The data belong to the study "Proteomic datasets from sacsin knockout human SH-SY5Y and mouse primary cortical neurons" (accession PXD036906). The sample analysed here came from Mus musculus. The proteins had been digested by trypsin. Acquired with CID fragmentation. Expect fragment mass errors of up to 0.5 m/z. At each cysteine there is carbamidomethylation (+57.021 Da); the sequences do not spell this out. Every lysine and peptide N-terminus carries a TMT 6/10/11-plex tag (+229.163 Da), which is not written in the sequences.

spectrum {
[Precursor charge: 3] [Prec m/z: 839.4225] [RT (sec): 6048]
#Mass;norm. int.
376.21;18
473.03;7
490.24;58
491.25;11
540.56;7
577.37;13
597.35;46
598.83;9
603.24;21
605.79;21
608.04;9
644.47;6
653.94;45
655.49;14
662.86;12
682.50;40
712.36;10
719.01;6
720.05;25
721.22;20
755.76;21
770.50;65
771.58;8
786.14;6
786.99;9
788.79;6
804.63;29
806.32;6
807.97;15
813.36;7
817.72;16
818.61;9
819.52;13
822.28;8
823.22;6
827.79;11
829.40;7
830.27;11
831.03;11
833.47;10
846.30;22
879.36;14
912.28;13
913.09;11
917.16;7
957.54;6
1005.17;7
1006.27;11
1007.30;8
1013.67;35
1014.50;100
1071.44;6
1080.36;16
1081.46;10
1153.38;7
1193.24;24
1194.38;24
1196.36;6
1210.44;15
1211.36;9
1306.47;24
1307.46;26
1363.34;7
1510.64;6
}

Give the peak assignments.
376.21 y1 | 490.24 y2 | 603.24 y3 | 846.30 y5 | 1006.27 y6 | 1153.38 y7 | 577.37 y7^2 | 1210.44 y8 | 605.79 y8^2 | 719.01 y10^2 | 917.16 b5 | 1080.36 b6 | 540.56 b6^2 | 1306.47 b8 | 653.94 b8^2 | 682.50 b9^2 | 1510.64 b10 | 755.76 b10^2 | 1013.67 b14^2 | 829.40 y5-17 | 597.35 b7^2 or y8-17^2 | 833.47 p-18^3 | 491.25 y2+i | 1007.30 y6+i | 1081.46 b6+i | 1211.36 y8+i

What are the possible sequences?
- QEDWEYIIGFCDQINK (99%)

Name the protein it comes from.
ADP-ribosylation factor-binding protein GGA3 (Gga3, Q8BMI3), residues 23 to 38.

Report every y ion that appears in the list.
y1, y2, y3, y5, y6, y7, y8 and y10.

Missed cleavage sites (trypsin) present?
No missed sites.

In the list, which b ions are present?
b5, b6, b8, b9, b10 and b14.